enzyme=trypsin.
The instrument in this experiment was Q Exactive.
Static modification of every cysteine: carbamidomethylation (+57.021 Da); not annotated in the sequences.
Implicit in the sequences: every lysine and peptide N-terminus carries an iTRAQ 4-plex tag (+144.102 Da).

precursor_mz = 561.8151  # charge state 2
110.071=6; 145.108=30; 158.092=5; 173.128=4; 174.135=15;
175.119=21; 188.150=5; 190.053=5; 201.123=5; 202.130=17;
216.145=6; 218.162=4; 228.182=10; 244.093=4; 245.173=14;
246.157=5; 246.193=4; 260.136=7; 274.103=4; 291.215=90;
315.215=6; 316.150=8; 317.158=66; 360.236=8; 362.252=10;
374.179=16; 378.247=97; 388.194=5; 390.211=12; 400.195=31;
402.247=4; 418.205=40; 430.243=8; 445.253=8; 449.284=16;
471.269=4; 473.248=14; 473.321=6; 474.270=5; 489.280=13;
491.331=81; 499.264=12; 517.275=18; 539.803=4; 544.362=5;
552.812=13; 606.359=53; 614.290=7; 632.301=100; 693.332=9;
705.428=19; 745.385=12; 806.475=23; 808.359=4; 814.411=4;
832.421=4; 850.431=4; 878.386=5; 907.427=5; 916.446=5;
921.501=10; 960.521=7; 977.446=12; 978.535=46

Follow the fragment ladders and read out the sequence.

For precursor m/z 561.8151 and charge 2+: neutral mass 1121.616 Da.

Beginning at water plus a proton (19.018), read the y ions from the C-terminus:
y1 291.215: +272.197 = K(+144.10)
y2 378.247: +87.032 = S
y3 491.331: +113.084 = L/I
y4 606.359: +115.028 = D
y5 705.428: +99.069 = V
y6 806.475: +101.047 = T
y7 921.501: +115.026 = D
Beyond the last y ion, up to the whole peptide (MH+): 201.12 = G with the terminal +144.10

Here is the b series, read from the N-terminus and starting from a proton (1.007):
b1 202.130: +201.123 = G with the terminal +144.10
b2 317.158: +115.028 = D
b3 418.205: +101.047 = T
b4 517.275: +99.070 = V
b5 632.301: +115.026 = D
b6 745.385: +113.084 = L/I
b7 832.421: +87.036 = S
MH+ less water exceeds the last b ion by 272.19, corresponding to K(+144.10)

It matches GDTVDLSK, which is 1121.617 Da by calculation. The steps do not tell L from I, so the letters chosen there are not shown by the ladders.

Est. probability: 0.99
Assignments: 145.11 (tag ion) | 173.13 (internal TV-CO) | 174.14 (a1) | 201.12 (internal TV) | 202.13 (b1) | 291.22 (y1) | 316.15 (internal DTV) | 317.16 (b2) | 360.24 (y2-H2O) | 378.25 (y2) | 390.21 (a3) | 400.20 (b3-H2O) | 418.21 (b3) | 473.32 (y3-H2O) | 489.28 (a4) | 491.33 (y3) | 499.26 (b4-H2O) | 517.28 (b4) | 552.81 (prec-H2O^2) | 606.36 (y4) | 614.29 (b5-H2O) | 632.30 (b5) | 705.43 (y5) | 745.39 (b6) | 806.48 (y6) | 814.41 (b7-H2O) | 832.42 (b7) | 921.50 (y7)